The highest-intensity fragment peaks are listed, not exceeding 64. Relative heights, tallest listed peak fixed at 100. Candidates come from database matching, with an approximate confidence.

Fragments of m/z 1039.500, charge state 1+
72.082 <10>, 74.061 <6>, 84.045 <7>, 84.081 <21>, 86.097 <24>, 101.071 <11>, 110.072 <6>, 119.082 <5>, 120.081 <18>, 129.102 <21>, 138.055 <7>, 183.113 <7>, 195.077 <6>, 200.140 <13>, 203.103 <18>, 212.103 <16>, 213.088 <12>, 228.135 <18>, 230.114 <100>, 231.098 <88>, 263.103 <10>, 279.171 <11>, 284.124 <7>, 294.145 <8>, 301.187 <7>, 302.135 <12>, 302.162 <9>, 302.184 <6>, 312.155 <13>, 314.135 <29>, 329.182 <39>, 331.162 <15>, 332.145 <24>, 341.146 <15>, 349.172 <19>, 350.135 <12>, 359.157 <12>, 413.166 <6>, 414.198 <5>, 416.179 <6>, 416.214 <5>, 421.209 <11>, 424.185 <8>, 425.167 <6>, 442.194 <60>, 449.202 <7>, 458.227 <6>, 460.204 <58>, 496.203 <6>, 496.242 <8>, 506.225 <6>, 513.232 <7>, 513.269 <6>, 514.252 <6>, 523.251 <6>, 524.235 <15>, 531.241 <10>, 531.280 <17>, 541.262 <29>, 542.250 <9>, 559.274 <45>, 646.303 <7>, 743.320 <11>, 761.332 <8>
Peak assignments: 279.171 y(2) +FL, 231.098 b(2) +TE, 332.145 b(3) +T, 460.204 b(4) +Q, 559.274 b(5) +V, 646.303 b(6) +S, 761.332 b(7) +D, 442.194 b(4)-H2O, 541.262 b(5)-H2O, 542.250 b(5)-NH3, 743.320 b(7)-H2O, 74.061 a(1), 203.103 a(2), 531.280 a(5), 200.140 int(QV-CO), 212.103 int(TQ-H2O), 228.135 int(QV), 230.114 int(TQ), 263.103 int(DF), 284.124 int(VSD-H2O), 302.135 int(VSD), 329.182 int(TQV), 341.146 int(ETQ-H2O), 350.135 int(SDF), 359.157 int(ETQ), 416.214 int(TQVS), 449.202 int(VSDF), 458.227 int(ETQV), 72.082 imm(V), 84.045 imm(E-H2O), 86.097 imm(L/I), 101.071 imm(Q), 120.081 imm(F)
Candidate sequences:
1. TETQVSDFL [99%]
Mods: none
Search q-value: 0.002
Protein's organism: Homo sapiens

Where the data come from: Species: Homo sapiens. The study examines how knocking out single genes of the HLA class I antigen processing and presentation machinery (B2M, TAP1, TAP2, TAPBP, IRF2, PDIA3, ERAP1, GANAB, SPPL3, CANX, CALR) in isogenic HAP1 cells changes the presented immunopeptidome compared with wild type cells. Three biological replicates per clone were immunoprecipitated for HLA-I peptides and measured by DDA and DIA, alongside shotgun proteomics. Sample details: strain: HAP1; material: cultured cells; extract: HLA class I immunopeptides (W6/32 immunoprecipitation). No protease digestion was performed before the peptides were measured. The spectra come from Q Exactive HF, and fragmentation was by HCD.